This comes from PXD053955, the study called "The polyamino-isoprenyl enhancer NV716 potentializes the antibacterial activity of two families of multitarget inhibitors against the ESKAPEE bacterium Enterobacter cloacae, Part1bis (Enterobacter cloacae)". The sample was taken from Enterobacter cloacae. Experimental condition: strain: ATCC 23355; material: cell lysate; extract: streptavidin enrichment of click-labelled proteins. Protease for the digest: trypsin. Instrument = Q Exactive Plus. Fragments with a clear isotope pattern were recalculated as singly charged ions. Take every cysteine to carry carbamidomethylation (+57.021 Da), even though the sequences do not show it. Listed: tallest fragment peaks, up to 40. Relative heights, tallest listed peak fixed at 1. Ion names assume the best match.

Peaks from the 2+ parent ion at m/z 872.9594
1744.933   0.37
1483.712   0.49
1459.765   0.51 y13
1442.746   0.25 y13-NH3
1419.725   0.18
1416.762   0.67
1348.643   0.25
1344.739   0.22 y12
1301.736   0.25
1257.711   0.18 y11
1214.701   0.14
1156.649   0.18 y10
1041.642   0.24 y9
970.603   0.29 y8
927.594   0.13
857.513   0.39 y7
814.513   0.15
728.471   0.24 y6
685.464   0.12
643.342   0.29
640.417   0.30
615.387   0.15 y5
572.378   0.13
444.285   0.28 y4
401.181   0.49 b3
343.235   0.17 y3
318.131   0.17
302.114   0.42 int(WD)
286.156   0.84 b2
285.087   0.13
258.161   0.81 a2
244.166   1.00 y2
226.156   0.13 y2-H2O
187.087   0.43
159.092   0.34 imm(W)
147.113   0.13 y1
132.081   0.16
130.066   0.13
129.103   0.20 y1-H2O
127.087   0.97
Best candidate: VWDSTDALELK[+43.0058]TVPK
Conf.: good, 90%
Alternatives: nothing close
Elemental formula: C78H125N19O26
Theoretical neutral mass: 1743.9043 Da
Mass error: -0.0 ppm
Explained intensity: 58%
Bond coverage: 13 of 14
Precursor neutral mass: 1743.904 Da